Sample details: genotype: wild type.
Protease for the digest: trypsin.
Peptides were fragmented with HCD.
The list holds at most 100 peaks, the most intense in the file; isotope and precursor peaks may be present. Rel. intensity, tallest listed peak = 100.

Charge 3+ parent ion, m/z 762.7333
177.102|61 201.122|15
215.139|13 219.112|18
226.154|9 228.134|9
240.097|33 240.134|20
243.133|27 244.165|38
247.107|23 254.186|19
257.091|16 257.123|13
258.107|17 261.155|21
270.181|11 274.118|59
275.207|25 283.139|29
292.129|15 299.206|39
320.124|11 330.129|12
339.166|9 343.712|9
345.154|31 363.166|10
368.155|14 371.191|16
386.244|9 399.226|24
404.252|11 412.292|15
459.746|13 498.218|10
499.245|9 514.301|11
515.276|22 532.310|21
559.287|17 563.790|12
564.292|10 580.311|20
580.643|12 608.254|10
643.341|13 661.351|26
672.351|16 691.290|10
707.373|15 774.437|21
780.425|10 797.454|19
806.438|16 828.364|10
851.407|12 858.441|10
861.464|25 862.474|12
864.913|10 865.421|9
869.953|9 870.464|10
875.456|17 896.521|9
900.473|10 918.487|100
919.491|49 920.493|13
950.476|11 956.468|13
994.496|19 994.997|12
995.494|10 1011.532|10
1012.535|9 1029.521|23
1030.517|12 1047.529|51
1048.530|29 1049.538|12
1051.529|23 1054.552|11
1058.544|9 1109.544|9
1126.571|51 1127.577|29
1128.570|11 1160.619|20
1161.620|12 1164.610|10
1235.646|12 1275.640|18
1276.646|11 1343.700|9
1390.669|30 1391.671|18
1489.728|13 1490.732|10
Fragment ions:
918.49 y8
1126.57 b9
1047.53 y9
919.49 y8 isotope
299.21 b2
240.10 EQ-18 internal
1390.67 y12
1127.58 b9 isotope
1048.53 y9 isotope
243.13 LE internal
661.35 y5
861.46 y7
275.21 y2
399.23 b6^2
1029.52 y9-18
515.28 y4-17
774.44 y6
532.31 y4
1160.62 y10
994.50 y17^2
797.45 b6
1391.67 y12 isotope
1275.64 y11
258.11 EQ internal
371.19 LEQ internal
201.12 SL internal
412.29 b3
920.49 y8 2nd isotope
215.14 LE-28 internal
459.75 y8^2
643.34 y5-18
1489.73 y13
257.12 QQ internal
995.00 y17^2 isotope
862.47 y7 isotope
1030.52 y9-18 isotope
1049.54 y9 2nd isotope
330.13 VDD internal
563.79 b9^2
1161.62 y10 isotope
514.30 y4-18
404.25 y3
1276.65 y11 isotope
1128.57 b9 2nd isotope
1490.73 y13 isotope
900.47 y8-18
1011.53 b8
564.29 b9^2 isotope
995.49 y17^2 2nd isotope
780.43 b6-17
864.91 y15-17^2
1012.54 b8 isotope
1109.54 b9-17
228.13 QV internal
1058.54 y18^2
386.24 y3-18
865.42 y15-17^2 isotope
896.52 b7
Match: [Carbamidomethyl]-IKLEQQVDDLEGSLEQEKK [fairly confident, 90%]
Modifications: carbamidomethylation on the N-terminus
Formula: C97H164N26O37
Monoisotopic mass: 2285.1751 Da
Precursor error: +1.3 ppm
Matched intensity: 61%
Bond coverage: 15 of 18
Observed mass: 2285.178 Da